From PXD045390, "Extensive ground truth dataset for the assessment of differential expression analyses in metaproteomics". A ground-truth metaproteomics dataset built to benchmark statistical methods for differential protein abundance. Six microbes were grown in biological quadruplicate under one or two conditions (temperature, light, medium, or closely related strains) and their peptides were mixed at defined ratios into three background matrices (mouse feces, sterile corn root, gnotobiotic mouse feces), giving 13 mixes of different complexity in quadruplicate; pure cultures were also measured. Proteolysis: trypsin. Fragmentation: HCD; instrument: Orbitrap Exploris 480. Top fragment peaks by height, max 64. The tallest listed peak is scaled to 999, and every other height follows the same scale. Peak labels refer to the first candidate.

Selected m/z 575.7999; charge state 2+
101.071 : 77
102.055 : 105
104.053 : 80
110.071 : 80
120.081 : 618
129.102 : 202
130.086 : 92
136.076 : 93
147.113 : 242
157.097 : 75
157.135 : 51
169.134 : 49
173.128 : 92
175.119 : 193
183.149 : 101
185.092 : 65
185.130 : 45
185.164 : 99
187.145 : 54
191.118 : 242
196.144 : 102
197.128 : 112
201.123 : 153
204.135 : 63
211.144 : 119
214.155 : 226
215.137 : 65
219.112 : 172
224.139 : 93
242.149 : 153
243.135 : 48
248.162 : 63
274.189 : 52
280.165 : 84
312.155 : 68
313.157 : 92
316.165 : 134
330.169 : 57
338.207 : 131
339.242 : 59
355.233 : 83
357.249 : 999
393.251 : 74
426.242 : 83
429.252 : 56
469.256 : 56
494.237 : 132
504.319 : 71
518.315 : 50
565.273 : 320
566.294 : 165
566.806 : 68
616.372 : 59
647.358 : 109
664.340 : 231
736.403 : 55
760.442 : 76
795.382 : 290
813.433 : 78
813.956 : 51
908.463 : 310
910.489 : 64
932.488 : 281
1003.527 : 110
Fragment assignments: 102.055 is imm. E | 104.053 is imm. M | 120.081 is imm. F | 175.119 is y1+ | 191.118 is a2+ | 219.112 is b2+ | 518.315 is y4+ | 566.806 is precursor-H2O++ | 647.358 is y5+ | 760.442 is y6+ | 932.488 is y8+ | 1003.527 is y9+
ID: FAGDLEIVMR
Confidence: 50%
Not ruled out: FAGDIEIVMR [50%]